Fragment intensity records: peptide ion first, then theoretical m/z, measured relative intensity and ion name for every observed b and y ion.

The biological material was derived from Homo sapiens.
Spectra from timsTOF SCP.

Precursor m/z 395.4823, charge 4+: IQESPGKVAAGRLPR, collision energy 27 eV
272.172 46 y2
335.211 79 y6++
385.256 76 y3
420.264 74 y8++
484.312 65 y9++
512.822 100 y10++
561.349 88 y11++
604.865 60 y12++
669.386 57 y13++
669.415 61 y6
740.453 79 y7
839.462 31 b8

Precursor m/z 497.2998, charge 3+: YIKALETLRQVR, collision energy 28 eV
295.189 31 b5++
386.743 23 y6++
402.246 30 y3
405.250 35 b3
451.264 36 y7++
476.287 47 b4
507.806 49 y8++
543.325 86 y9++
544.827 30 b9++
558.347 34 y4
607.372 75 y10++
663.914 100 y11++
718.413 38 b6
901.521 22 y7

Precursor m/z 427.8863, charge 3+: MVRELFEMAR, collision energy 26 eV
246.156 49 y2
327.157 59 y5++
377.197 69 y3
387.217 36 b3
506.239 55 y4
516.260 37 b4
526.271 48 y8++
575.805 100 y9++
629.344 33 b5
653.308 44 y5
766.392 32 y6
776.412 27 b6
895.434 27 y7

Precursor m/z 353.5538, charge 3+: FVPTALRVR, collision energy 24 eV
274.187 52 y2
307.708 5 y5++
358.232 33 y6++
406.759 100 y7++
430.288 25 y3
543.373 20 y4
614.410 27 y5
715.457 61 y6